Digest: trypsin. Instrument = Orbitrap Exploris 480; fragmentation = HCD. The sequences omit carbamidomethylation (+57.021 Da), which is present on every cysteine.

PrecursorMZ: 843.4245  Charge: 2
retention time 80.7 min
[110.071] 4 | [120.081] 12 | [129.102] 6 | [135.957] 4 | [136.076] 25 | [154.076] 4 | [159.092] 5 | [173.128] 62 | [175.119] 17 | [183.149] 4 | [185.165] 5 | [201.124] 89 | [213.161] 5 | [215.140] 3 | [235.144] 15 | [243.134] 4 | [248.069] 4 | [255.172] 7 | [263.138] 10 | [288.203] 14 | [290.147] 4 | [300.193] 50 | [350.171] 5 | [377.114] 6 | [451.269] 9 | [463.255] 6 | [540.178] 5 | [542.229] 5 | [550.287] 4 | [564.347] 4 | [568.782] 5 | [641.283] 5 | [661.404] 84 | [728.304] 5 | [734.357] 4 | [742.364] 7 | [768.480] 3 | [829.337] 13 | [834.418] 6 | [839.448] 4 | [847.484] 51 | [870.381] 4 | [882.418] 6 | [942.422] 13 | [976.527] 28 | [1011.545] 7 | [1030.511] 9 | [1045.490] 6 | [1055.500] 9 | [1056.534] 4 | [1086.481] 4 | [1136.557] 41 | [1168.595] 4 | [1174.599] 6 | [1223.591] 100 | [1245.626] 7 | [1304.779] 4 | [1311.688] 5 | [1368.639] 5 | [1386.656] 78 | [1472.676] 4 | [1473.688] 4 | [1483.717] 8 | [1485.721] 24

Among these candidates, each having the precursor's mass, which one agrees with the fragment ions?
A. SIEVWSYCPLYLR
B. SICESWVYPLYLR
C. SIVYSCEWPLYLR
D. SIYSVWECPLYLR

C = SIVYSCEWPLYLR.

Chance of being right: 0.99
Explained peaks: 136.076 is Imm-Y | 159.092 is Imm-W | 173.128 is a2 | 175.119 is y1 | 185.165 is internal-IV-CO | 201.124 is b2 | 213.161 is internal-IV | 235.144 is internal-VY-CO | 248.069 is internal-SC | 263.138 is internal-VY | 288.203 is y2 | 300.193 is b3 | 350.171 is internal-VYS | 377.114 is internal-SCE | 451.269 is y3 | 463.255 is b4 | 540.178 is internal-YSCE | 550.287 is b5 | 564.347 is y4 | 568.782 is y8++ | 661.404 is y5 | 734.357 is y11-H2O++ | 834.418 is p-H2O++ | 847.484 is y6 | 976.527 is y7 | 1136.557 is y8 | 1223.591 is y9 | 1368.639 is y10-H2O | 1386.656 is y10 | 1485.721 is y11